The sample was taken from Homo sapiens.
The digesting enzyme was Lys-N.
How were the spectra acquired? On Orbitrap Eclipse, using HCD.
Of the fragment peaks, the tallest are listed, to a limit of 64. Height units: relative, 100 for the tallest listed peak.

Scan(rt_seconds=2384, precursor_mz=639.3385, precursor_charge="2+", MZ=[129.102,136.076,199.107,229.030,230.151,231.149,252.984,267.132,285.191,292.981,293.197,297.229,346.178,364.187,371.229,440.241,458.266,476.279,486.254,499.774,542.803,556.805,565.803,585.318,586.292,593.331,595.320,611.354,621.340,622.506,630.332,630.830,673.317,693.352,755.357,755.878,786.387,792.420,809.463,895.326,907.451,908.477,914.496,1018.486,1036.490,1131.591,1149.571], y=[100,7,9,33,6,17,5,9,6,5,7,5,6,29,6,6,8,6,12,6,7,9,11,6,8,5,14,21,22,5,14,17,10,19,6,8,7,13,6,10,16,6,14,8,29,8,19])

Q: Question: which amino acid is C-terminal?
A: It is phenylalanine (F).

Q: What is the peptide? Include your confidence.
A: KLEDVKNSPTF
How sure: confident, 99%
Next best: none found

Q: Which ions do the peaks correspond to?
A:
y2	267.132
y3-H2O	346.178
y3	364.187
b3	371.229
b4	486.254
b10(2+)	556.805
b5	585.318
precursor-H2O(2+)	630.332
precursor-NH3(2+)	630.830
y6	693.352
y7	792.420
b7-H2O	809.463
y8	907.451
b8	914.496
y9-H2O	1018.486
y9	1036.490
y10	1149.571

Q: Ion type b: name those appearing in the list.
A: b3, b4, b5, b8 and b10.

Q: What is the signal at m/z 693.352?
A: The identity of the m/z 693.352 peak is y6: the last 6 residues (KNSPTF), charge 1+.

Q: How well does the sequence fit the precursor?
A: Using the theoretical m/z of 639.3404, one obtains an error of -3.0 ppm.

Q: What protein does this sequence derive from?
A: Tumor protein D52 (TPD52, P55327), residues 164 to 174.